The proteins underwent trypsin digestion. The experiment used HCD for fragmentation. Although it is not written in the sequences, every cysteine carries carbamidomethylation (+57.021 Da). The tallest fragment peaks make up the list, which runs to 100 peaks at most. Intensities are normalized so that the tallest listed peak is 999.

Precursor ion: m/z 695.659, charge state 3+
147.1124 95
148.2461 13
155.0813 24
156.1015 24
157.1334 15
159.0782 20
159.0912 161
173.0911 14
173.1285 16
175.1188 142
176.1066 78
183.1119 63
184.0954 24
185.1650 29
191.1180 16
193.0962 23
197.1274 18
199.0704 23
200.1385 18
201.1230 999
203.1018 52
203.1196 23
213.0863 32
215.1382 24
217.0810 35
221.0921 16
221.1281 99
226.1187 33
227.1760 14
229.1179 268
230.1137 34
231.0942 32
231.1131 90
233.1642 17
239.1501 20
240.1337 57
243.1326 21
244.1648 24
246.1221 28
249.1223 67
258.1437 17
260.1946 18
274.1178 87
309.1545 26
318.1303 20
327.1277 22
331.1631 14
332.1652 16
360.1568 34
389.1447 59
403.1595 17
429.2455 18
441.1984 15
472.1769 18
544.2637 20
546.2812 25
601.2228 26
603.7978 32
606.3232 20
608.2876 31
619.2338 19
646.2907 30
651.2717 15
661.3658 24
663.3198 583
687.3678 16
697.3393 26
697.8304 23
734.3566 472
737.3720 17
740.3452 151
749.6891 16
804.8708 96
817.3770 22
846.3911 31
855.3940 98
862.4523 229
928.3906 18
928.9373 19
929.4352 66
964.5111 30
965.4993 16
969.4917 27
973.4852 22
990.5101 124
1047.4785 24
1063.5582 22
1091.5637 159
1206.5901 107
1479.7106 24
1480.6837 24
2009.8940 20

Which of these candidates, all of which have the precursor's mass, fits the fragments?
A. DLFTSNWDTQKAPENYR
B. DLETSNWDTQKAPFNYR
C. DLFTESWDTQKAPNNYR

Answer: C (DLFTESWDTQKAPNNYR). b and y ions matched: 6 for A, 4 for B and 17 for C.

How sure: 99%
Explained peaks:
  175.12 y1
  663.32 y5
  332.17 y5 2+
  734.36 y6
  862.45 y7
  990.51 y8
  1091.56 y9
  546.28 y9 2+
  1206.59 y10
  603.80 y10 2+
  1479.71 y12
  740.35 y12 2+
  804.87 y13 2+
  855.39 y14 2+
  928.94 y15 2+
  229.12 b2
  817.38 b14 2+
  646.29 y5-NH3
  973.49 y8-NH3
  846.39 y14-H2O 2+
  201.12 a2
  199.07 internal ES-H2O
  200.14 internal KA
  217.08 internal ES
  221.13 internal FT-CO
  230.11 internal TQ
  231.11 internal FT-H2O
  246.12 internal SW-CO
  249.12 internal FT
  274.12 internal SW
  318.13 internal TES
  389.14 internal SWD
  403.16 internal ESW
  429.25 internal TQKA
  159.09 immonium W